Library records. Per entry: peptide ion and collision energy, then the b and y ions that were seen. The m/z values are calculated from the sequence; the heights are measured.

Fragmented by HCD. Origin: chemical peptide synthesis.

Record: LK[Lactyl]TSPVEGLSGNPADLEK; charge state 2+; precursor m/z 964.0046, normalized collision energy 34
147.113,150 y1
276.155,65 y2
314.207,1000 b2
389.239,146 y3
415.255,387 b3
502.287,85 b4
504.266,176 y4
575.304,31 y5
672.356,989 y6
713.365,63 y14²⁺
786.399,122 y7
843.421,328 y8
884.472,36 b8
930.453,496 y9
1043.537,105 y10
1100.558,587 y11
1229.601,396 y12
1328.669,110 y13
1425.722,876 y14
1512.754,239 y15
1613.802,328 y16

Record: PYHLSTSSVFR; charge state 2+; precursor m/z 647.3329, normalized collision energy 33
175.119,172 y1
261.123,33 b2
398.182,312 b3
511.266,34 b4
517.275,569 y9²⁺
595.320,78 y5
598.807,122 y10²⁺
696.367,156 y6
783.400,1000 y7
896.484,907 y8
1033.542,274 y9
1196.606,70 y10

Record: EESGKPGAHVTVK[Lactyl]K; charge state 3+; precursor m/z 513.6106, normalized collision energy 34
147.113,298 y1
259.092,127 b2
266.124,22 b5²⁺
347.229,559 y2
392.240,115 y6²⁺
446.297,107 y3
456.269,58 y8²⁺
504.795,1000 y9²⁺
547.267,28 b11²⁺
547.345,662 y4
568.843,91 y10²⁺
597.354,94 y11²⁺
640.870,310 y12²⁺
646.413,352 y5
783.472,76 y6
911.531,55 y8
1008.584,432 y9